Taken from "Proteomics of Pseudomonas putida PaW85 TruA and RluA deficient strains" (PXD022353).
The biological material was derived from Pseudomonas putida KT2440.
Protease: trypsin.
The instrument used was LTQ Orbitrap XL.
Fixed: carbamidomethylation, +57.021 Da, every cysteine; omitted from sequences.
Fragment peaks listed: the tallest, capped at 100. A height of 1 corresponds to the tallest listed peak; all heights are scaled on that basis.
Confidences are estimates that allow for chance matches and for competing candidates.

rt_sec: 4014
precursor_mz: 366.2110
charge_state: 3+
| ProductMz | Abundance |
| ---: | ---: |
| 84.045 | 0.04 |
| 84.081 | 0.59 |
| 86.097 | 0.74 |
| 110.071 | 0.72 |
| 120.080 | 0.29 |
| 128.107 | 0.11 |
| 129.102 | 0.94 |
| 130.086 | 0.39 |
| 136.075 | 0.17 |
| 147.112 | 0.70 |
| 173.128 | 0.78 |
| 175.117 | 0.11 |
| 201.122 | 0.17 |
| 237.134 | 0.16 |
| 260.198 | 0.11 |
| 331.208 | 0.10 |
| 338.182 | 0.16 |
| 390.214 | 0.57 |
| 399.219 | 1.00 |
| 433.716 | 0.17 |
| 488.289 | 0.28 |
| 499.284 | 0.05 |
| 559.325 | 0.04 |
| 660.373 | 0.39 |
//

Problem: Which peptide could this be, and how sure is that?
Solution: VTVHTAPMLK
Assignment confidence: 0.99
Not ruled out: none found

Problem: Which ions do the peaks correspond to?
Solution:
147.112 y1
260.198 y2
488.289 y4
559.325 y5
660.373 y6
399.219 y7^2+
201.122 b2
129.102 y1-H2O
130.086 y1-NH3
390.214 y7-H2O^2+
173.128 a2
237.134 int VH
338.182 int TVH
84.081 immonium K-NH3
86.097 immonium L/I
110.071 immonium H

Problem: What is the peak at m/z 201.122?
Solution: The m/z 201.122 peak is b2, meaning the first 2 residues (VT), charge 1+.

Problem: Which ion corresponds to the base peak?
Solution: mz=399.219; ion=y7^2+; description=the last 7 residues (HTAPMLK), charge 2+